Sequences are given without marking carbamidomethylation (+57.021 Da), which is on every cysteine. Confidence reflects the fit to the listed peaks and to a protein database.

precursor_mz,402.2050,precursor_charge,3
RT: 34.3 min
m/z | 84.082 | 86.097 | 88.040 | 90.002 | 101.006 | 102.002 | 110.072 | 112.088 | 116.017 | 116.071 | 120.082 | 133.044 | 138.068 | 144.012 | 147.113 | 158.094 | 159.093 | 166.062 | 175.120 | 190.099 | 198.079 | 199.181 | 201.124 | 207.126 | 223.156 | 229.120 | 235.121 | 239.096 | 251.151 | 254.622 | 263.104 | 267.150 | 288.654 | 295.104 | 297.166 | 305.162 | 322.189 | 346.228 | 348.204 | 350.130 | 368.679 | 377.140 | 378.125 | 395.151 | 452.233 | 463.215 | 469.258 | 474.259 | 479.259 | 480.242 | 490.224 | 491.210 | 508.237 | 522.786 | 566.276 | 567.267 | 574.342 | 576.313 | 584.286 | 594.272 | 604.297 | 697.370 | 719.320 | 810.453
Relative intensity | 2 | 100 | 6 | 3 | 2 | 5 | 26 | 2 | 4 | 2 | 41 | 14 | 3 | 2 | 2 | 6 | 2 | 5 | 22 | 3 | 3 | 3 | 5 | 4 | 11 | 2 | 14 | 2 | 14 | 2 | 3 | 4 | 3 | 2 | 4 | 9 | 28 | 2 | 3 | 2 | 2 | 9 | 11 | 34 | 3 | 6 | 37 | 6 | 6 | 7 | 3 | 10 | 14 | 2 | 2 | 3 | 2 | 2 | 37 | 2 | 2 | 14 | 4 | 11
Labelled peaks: 175.120 -> y1 +R, 322.189 -> y2 +F, 469.258 -> y3 +F, 584.286 -> y4 +D, 697.370 -> y5 +L, 810.453 -> y6 +L, 474.259 -> y7(2+) +H, 522.786 -> y8(2+) +P, 395.151 -> b3 +CPH, 198.079 -> b3(2+), 508.237 -> b4 +L, 254.622 -> b4(2+), 368.679 -> b6(2+) +LD, 158.094 -> y1-17, 305.162 -> y2-17, 452.233 -> y3-17, 566.276 -> y4-18, 377.140 -> b3-18, 490.224 -> b4-18, 133.044 -> a1, 480.242 -> a4, 201.124 -> internal-LD-28, 207.126 -> internal-PH-28, 223.156 -> internal-HL-28, 229.120 -> internal-LD, 235.121 -> internal-PH, 251.151 -> internal-HL, 263.104 -> internal-DF, 348.204 -> internal-PHL, 576.313 -> internal-PHLLD, 86.097 -> L/I immonium, 88.040 -> D immonium, 110.072 -> H immonium, 112.088 -> R-17 immonium, 120.082 -> F immonium
Peptide call: CPHLLDFFR
Confidence: very high, 99%
Mods: only the fixed ones | Chemical formula: C56H81N15O13S | Monoisotopic mass: 1203.5859 Da | Mass error: +6.0 ppm | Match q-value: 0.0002 | Source protein: Neutrophil cytosolic factor 1 (NCF1, A0A9L0QYV6) | Organism: Equus caballus | Observed mass: 1203.593 Da | Stretches of unproven order: none

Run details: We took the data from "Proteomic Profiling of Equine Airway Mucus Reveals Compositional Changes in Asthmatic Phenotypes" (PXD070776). The sample was taken from Equus caballus. Alcian Blue precipitation of mucus from cell-free BALF, resolubilisation, dialysis, FASP with Lys-C/trypsin digestion, C18 StageTip desalting; nano-LC (PepMap C18, 50 cm) on Q Exactive HF, data-dependent top-15, label-free quantification. The sample: material: airway mucus from bronchoalveolar lavage fluid; extract: Alcian Blue precipitated mucus pellet, FASP tryptic digest. Peptides were generated by digestion with trypsin. Instrument: Q Exactive HF (fragmentation by HCD).